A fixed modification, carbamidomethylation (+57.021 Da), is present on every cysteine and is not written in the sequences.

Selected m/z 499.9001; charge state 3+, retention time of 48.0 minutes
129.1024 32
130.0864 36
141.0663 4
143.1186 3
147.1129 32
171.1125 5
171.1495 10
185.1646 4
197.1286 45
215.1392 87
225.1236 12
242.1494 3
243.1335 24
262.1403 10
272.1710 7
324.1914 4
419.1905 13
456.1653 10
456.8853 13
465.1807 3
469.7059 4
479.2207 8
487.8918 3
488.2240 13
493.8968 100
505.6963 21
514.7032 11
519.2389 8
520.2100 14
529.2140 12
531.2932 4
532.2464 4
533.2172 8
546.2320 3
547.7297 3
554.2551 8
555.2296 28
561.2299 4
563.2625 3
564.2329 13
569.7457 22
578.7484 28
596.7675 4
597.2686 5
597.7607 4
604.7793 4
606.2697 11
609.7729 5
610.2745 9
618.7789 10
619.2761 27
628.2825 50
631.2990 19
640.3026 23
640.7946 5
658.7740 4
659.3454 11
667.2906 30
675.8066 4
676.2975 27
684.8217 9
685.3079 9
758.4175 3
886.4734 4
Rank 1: ELVVQAGNTGTQDK + a calcium ion in place of two protons (+37.947 Da) (site open) - 40%
Fragment ions:
ion	m/z
y1	147.1129
y9(2+)	465.1807
y10(2+)	529.2140
y11(2+)	578.7484
y12(2+)	628.2825
y12(3+)	419.1905
y13(2+)	684.8217
y13(3+)	456.8853
b2	243.1335
y1-18	129.1024
y1-17	130.0864
y10-18(2+)	520.2100
y11-18(2+)	569.7457
y12-18(2+)	619.2761
b2-18	225.1236
b3-18	324.1914
a2	215.1392
p-18(3+)	493.8968

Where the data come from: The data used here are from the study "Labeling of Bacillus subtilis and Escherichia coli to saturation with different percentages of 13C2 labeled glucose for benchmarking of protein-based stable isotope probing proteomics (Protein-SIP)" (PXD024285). Species in the dataset: Escherichia coli and Bacillus subtilis subsp. subtilis 6051-HGW. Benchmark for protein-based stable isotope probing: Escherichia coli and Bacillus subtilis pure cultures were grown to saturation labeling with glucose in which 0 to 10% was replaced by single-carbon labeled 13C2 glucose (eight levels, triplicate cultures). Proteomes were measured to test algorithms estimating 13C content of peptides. Experimental condition: strain: ATCC 6051; material: cells; medium: Bacillus minimal medium with glucose; treatment: glucose-2-13C labeling; dose: 0% 13C2 glucose (natural abundance). Protease used: trypsin. Fragmentation: HCD; instrument: Q Exactive Plus.